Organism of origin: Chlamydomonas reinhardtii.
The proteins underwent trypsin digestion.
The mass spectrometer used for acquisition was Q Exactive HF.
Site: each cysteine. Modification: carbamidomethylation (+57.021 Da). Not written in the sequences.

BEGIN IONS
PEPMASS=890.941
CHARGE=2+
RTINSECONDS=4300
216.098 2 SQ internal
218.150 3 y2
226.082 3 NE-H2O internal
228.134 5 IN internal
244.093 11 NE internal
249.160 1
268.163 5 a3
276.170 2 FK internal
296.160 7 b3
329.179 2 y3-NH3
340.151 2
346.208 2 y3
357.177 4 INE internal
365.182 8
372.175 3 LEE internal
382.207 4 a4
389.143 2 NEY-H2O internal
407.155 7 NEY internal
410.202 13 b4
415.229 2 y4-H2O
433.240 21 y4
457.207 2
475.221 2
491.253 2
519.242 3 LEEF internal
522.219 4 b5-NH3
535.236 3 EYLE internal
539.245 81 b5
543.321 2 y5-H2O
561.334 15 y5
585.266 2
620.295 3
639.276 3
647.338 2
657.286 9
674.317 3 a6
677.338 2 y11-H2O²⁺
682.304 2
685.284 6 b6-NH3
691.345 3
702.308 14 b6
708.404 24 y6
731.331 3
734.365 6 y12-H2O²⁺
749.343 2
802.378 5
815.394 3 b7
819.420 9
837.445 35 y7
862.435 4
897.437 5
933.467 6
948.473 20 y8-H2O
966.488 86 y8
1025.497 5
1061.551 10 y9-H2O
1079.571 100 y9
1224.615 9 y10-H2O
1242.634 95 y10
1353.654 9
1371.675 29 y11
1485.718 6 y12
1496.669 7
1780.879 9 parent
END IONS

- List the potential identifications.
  {"[Gln->pyro-Glu]-QAINEYLEEFKSQAK": 0.99}

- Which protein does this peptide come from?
  ATP synthase subunit alpha, chloroplastic (atpA, P26526), residues 492 to 506.

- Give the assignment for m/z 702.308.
  m/z 702.308 is b6: the first 6 residues (QAINEY), charge 1+.

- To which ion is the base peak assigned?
  The ion observed at m/z 1079.571 is y9. It represents the last 9 residues (LEEFKSQAK), charge 1+.